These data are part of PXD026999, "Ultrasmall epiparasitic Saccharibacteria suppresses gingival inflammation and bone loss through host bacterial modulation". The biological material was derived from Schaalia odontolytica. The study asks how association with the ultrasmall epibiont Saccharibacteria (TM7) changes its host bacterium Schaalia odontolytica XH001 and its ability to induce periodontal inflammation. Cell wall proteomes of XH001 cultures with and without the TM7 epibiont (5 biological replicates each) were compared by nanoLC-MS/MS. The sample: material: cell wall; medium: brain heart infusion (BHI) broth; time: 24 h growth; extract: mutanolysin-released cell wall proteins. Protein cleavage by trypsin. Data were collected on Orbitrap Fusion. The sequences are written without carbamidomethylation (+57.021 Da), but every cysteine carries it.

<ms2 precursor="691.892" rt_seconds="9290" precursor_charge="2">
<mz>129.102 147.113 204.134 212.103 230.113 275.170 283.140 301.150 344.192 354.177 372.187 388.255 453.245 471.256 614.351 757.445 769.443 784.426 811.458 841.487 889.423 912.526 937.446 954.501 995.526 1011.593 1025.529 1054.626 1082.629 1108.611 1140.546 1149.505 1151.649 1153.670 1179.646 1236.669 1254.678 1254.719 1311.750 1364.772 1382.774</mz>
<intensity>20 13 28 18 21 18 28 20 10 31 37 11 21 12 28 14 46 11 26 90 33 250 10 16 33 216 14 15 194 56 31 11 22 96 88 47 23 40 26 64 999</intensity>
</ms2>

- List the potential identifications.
  AGTAAVAARPELAGK (99%)

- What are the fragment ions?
  y1 at 147.113, y2 at 204.134, y3 at 275.170, y4 at 388.255, y6 at 614.351, y8 at 841.487, y9 at 912.526, y10 at 1011.593, y11 at 1082.629, y12 at 1153.670, y13 at 1254.719, b3 at 230.113, b4 at 301.150, b5 at 372.187, b6 at 471.256, b11 at 995.526, b12 at 1108.611, b13 at 1179.646, b14 at 1236.669, y1-H2O at 129.102, b3-H2O at 212.103, b4-H2O at 283.140, b5-H2O at 354.177, b6-H2O at 453.245, a5 at 344.192, a13 at 1151.649, p at 1382.774